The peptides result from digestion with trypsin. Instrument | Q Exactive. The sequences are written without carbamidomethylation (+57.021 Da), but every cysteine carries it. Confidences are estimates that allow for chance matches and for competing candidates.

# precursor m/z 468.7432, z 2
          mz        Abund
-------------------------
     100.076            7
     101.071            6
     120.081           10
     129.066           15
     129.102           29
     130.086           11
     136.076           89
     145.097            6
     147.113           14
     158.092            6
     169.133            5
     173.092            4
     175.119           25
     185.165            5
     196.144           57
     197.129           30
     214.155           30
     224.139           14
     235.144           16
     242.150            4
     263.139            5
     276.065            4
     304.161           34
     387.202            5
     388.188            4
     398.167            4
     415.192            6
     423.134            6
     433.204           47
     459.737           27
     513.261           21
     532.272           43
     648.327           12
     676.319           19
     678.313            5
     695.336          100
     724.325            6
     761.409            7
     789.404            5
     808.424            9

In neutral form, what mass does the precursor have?
935.472 Da, found by subtracting 1.00728 from the m/z and multiplying the difference by 2.

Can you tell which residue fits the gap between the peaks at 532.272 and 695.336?
For a gap of 163.064, the match is tyrosine (Y), with residue mass 163.063.

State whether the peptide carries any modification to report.
Negative.

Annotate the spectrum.
y1 = 175.119 | y2 = 304.161 | y3 = 433.204 | y4 = 532.272 | y5 = 695.336 | y6 = 808.424 | b2 = 242.150 | y1-NH3 = 158.092 | y3-H2O = 415.192 | y5-NH3 = 678.313 | b2-H2O = 224.139 | b3-H2O = 387.202 | b3-NH3 = 388.188 | a1 = 101.071 | a2 = 214.155 | precursor-H2O++ = 459.737 | int YV-CO = 235.144 | int YV = 263.139 | Y immonium = 136.076

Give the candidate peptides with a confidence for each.
QIYVEER
Conf.: very strong, 99%

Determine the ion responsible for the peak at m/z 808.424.
The peak at m/z 808.424 is assigned to y6, which represents the last 6 residues (IYVEER), charge 1+.

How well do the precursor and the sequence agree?
The error is +0.6 ppm, given a calculated m/z of 468.7429.

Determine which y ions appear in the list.
y1, y2, y3, y4, y5 and y6.